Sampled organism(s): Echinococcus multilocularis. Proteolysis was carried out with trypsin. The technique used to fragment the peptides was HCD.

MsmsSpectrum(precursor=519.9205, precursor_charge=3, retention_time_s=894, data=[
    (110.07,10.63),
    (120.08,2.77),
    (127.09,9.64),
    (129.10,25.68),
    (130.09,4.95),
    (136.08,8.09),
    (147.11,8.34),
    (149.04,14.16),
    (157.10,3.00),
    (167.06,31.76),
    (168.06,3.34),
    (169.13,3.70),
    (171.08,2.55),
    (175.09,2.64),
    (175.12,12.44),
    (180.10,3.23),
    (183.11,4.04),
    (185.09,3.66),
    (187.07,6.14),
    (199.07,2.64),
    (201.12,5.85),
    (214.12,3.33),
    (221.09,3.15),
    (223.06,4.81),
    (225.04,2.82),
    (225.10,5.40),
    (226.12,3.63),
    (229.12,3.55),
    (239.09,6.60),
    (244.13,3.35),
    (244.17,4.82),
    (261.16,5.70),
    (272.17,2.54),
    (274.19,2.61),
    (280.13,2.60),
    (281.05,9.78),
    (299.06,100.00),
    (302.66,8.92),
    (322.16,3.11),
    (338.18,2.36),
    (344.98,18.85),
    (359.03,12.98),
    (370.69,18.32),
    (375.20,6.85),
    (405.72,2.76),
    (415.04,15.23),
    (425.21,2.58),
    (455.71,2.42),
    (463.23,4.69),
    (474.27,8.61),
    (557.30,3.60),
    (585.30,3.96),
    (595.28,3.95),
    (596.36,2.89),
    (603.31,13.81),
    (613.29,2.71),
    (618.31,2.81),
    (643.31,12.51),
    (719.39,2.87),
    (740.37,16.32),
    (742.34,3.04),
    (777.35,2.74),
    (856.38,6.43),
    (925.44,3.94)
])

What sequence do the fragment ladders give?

The precursor m/z of 519.9205 at charge 3+ translates to a neutral mass of 1556.740 Da.

From a start of water plus a proton (19.018), the y ions read from the C-terminal end:
y1 147.11: +128.09 = K
y2 261.16: +114.05 = N
y3 375.20: +114.04 = N
y4 474.27: +99.07 = V
y5 603.31: +129.04 = E
From the last y ion to the intact peptide (MH+): 954.44 = a stretch of undetermined residues

For the b series, read from the N-terminus and start from a proton (1.007):
b2 201.12: +200.11 = a gap that fits L/I + S, or T + V (order open)
b3 338.18: +137.06 = H
b4 425.21: +87.03 = S
b6 613.29: +188.08 = a gap that fits G + M, or S + T (order open)
b7 742.34: +129.05 = E
b8 856.38: +114.04 = N

Across the two ladders, b 856.38 to the complement of y 603.31: 99.06 = V

That gives <200.11>HS<188.08>ENVEVNNK; these steps do not settle the rest.

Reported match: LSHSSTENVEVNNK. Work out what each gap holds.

200.11 = LS (calculated 200.116)
188.08 = ST (calculated 188.080)
The whole peptide comes to 1556.743 Da, against 1556.740 measured.

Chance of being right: 99%
What each peak is: 147.11 = y1+ | 261.16 = y2+ | 375.20 = y3+ | 474.27 = y4+ | 603.31 = y5+ | 201.12 = b2+ | 338.18 = b3+ | 425.21 = b4+ | 613.29 = b6+ | 742.34 = b7+ | 856.38 = b8+ | 129.10 = y1-H2O+ | 130.09 = y1-NH3+ | 244.13 = y2-NH3+ | 585.30 = y5-H2O+ | 183.11 = b2-H2O+ | 595.28 = b6-H2O+ | 110.07 = imm. H